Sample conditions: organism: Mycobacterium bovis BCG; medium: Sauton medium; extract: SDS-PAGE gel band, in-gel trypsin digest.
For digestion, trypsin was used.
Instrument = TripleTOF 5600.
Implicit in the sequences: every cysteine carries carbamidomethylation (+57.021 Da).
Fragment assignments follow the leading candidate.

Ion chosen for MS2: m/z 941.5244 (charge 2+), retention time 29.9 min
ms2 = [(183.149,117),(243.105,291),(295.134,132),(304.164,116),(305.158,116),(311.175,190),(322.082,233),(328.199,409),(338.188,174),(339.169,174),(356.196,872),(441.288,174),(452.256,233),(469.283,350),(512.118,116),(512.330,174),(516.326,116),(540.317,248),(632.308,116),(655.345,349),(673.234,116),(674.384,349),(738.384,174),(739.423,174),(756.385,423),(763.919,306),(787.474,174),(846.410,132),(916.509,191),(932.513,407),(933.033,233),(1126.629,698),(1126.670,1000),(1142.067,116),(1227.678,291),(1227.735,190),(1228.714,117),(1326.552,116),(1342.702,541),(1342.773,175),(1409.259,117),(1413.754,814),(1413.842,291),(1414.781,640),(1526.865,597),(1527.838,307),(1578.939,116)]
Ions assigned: 304.164 is y2 +ER, 674.384 is y6, 787.474 is y7 +L, 916.509 is y8 +E, 1126.629 is y10 +PL, 1227.678 is y11 +T, 1342.702 is y12 +D, 1413.754 is y13 +A, 1526.865 is y14 +I, 763.919 is y14++, 243.105 is b3 +GNA, 356.196 is b4 +I, 469.283 is b5 +I, 540.317 is b6 +A, 655.345 is b7 +D, 756.385 is b8 +T, 338.188 is b4-H2O, 339.169 is b4-NH3, 452.256 is b5-NH3, 738.384 is b8-H2O, 328.199 is a4, 932.513 is parent-H2O++
Call: GNAIIADTPLELSALVER (confidence 99%)
PTMs: none
Calculated mass: 1881.0207 Da
Mass error: +7.2 ppm
Explained intensity: 61%
Precursor neutral mass: 1881.034 Da